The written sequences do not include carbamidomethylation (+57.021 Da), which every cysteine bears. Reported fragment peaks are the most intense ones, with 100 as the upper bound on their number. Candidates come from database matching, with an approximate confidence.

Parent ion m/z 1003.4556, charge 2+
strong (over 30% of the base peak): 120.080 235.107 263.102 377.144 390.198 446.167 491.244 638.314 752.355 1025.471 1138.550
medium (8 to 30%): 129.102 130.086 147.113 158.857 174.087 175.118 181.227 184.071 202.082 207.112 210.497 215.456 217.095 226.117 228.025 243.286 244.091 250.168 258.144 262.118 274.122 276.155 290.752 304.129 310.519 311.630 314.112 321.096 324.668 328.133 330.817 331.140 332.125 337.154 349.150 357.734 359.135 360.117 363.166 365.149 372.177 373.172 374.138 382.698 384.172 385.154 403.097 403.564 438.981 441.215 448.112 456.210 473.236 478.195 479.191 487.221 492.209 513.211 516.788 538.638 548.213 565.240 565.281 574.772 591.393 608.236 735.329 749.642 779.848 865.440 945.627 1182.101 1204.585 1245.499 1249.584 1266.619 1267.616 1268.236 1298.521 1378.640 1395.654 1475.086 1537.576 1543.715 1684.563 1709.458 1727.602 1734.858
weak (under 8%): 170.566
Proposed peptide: DFNSFEQLCINFTNEK
Match probability: 99%
Lower-ranked matches: none
Modified residues: only the fixed ones | Mass error: +3.9 ppm | Matched intensity: 58% | Measured neutral mass: 2004.897 Da | Order not fixed by the main ion series: D1-F2, S4-F5
Explained peaks: imm(F) (120.080) | y1-H2O (129.102) | y1-NH3 (130.086) | y1 (147.113) | internal NS-CO (174.087) | internal NS-H2O (184.071) | internal NS (202.082) | a2 (235.107) | internal NE (244.091) | y2-H2O (258.144) | internal FN (262.118) | b2 (263.102) | internal LC (274.122) | y2 (276.155) | a3 (349.150) | b3-H2O (359.135) | b3-NH3 (360.117) | internal NFT (363.166) | y3-NH3 (373.172) | b3 (377.144) | y3 (390.198) | b4-H2O (446.167) | y4-H2O (473.236) | internal NSFE (478.195) | y4 (491.244) | internal SFEQ (492.209) | y5 (638.314) | y6-NH3 (735.329) | y6 (752.355) | y7 (865.440) | y8 (1025.471) | y9 (1138.550) | y10-NH3 (1249.584) | y10 (1266.619) | y10 isotope (1267.616) | y11-NH3 (1378.640) | y11 (1395.654)

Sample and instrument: Sample source (organism): Homo sapiens. The data were collected using HCD fragmentation.